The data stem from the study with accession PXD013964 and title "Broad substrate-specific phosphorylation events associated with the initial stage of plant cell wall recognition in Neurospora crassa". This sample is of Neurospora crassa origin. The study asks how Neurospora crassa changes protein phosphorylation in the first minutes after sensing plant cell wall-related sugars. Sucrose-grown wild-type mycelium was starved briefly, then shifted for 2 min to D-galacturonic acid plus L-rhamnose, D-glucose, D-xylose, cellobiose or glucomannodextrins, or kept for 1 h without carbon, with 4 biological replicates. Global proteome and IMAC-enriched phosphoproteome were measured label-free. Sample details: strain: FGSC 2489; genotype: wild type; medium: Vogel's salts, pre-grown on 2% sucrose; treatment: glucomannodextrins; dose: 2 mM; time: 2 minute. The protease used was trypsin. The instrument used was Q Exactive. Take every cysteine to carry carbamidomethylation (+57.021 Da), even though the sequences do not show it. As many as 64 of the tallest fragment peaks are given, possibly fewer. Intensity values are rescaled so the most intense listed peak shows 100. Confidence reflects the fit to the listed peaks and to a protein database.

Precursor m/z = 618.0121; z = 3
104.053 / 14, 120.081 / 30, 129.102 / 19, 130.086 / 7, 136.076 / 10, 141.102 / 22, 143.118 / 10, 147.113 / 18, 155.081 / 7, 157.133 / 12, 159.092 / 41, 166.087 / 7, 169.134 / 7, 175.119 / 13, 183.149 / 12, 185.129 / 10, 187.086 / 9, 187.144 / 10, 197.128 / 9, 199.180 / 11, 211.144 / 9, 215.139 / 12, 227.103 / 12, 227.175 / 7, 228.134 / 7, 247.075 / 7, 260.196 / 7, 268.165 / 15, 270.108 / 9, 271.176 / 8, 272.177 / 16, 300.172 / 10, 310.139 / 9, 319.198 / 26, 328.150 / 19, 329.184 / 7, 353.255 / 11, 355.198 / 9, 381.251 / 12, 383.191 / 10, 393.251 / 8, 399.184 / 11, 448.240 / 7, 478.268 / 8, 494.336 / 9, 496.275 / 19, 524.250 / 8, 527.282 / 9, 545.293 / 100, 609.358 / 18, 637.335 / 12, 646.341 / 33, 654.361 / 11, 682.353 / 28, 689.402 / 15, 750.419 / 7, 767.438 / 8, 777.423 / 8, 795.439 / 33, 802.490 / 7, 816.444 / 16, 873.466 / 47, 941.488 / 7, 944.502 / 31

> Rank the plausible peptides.
LWDGPLLIAGGLTPETAK
Probability: 99%

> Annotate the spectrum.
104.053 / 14 [none], 120.081 / 30 [none], 129.102 / 19 [y1-H2O], 130.086 / 7 [y1-NH3], 136.076 / 10 [none], 141.102 / 22 [none], 143.118 / 10 [none], 147.113 / 18 [y1], 155.081 / 7 [internal-GP], 157.133 / 12 [internal-IA-CO], 159.092 / 41 [immonium W], 166.087 / 7 [none], 169.134 / 7 [none], 175.119 / 13 [none], 183.149 / 12 [internal-PL-CO], 185.129 / 10 [internal-IA], 187.086 / 9 [none], 187.144 / 10 [internal-LT-CO], 197.128 / 9 [internal-LT-H2O], 199.180 / 11 [internal-LL-CO], 211.144 / 9 [internal-PL], 215.139 / 12 [internal-LT], 227.103 / 12 [internal-PE], 227.175 / 7 [internal-LL], 228.134 / 7 [internal-GGL], 247.075 / 7 [none], 260.196 / 7 [none], 268.165 / 15 [internal-GPL], 270.108 / 9 [internal-DGP], 271.176 / 8 [none], 272.177 / 16 [a2], 300.172 / 10 [b2], 310.139 / 9 [internal-TPE-H2O], 319.198 / 26 [y3], 328.150 / 19 [internal-TPE], 329.184 / 7 [internal-GGLT], 353.255 / 11 [none], 355.198 / 9 [none], 381.251 / 12 [internal-GPLL], 383.191 / 10 [internal-DGPL], 393.251 / 8 [none], 399.184 / 11 [internal-PETA], 448.240 / 7 [y4], 478.268 / 8 [none], 494.336 / 9 [none], 496.275 / 19 [none], 524.250 / 8 [none], 527.282 / 9 [y5-H2O], 545.293 / 100 [y5], 609.358 / 18 [none], 637.335 / 12 [none], 646.341 / 33 [y6], 654.361 / 11 [a6], 682.353 / 28 [b6], 689.402 / 15 [none], 750.419 / 7 [none], 767.438 / 8 [none], 777.423 / 8 [b7-H2O], 795.439 / 33 [b7], 802.490 / 7 [none], 816.444 / 16 [y8], 873.466 / 47 [y9], 941.488 / 7 [none], 944.502 / 31 [y10]

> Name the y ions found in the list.
y1, y3, y4, y5, y6, y8, y9 and y10.

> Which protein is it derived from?
12-oxophytodienoate reductase 1 (mig-3, Q7RWB4), residues 292 to 309.